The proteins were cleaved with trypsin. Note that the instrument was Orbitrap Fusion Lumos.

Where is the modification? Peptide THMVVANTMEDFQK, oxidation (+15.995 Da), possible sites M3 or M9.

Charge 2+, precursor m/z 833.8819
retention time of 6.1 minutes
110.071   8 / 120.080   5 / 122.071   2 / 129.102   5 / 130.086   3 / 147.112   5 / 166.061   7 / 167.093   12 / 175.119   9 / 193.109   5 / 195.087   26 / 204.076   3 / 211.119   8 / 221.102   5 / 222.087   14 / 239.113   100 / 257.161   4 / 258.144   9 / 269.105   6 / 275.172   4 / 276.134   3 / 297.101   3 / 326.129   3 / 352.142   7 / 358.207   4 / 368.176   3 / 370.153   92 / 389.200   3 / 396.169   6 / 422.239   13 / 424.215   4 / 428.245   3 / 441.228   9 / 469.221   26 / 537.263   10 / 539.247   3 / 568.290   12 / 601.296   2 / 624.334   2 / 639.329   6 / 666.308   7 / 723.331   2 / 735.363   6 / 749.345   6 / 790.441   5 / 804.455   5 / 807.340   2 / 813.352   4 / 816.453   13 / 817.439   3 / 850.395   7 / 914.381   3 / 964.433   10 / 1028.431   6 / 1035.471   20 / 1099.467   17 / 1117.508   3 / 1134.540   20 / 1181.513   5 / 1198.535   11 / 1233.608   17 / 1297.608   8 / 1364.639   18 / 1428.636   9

The answer is M9, corresponding to THMVVANTM[Oxidation]EDFQK. Take b(3) at 370.153, b(4) at 469.221 and y(9) at 1099.467: this evidence fits M9 and not M3.

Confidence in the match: 99%
Identified fragments:
110.07,imm. H
120.08,imm. F
129.10,y(1)-H2O
130.09,y(1)-NH3
147.11,y(1)
211.12,a(2)
221.10,b(2)-H2O
239.11,b(2)
257.16,y(2)-H2O
258.14,y(2)-NH3
269.11,internal HM
275.17,y(2)
276.13,internal FQ
352.14,b(3)-H2O
368.18,internal HMV
370.15,b(3)
422.24,y(3)
441.23,a(4)
469.22,b(4)
537.26,y(4)
568.29,b(5)
639.33,b(6)
666.31,y(5)
735.36,b(7)-H2O
749.35,y(6)-CH4SO
813.35,y(6)
850.40,y(7)-CH4SO
914.38,y(7)
964.43,y(8)-CH4SO
1028.43,y(8)
1035.47,y(9)-CH4SO
1099.47,y(9)
1134.54,y(10)-CH4SO
1181.51,y(10)-NH3
1198.54,y(10)
1233.61,y(11)-CH4SO
1297.61,y(11)
1364.64,y(12)-CH4SO
1428.64,y(12)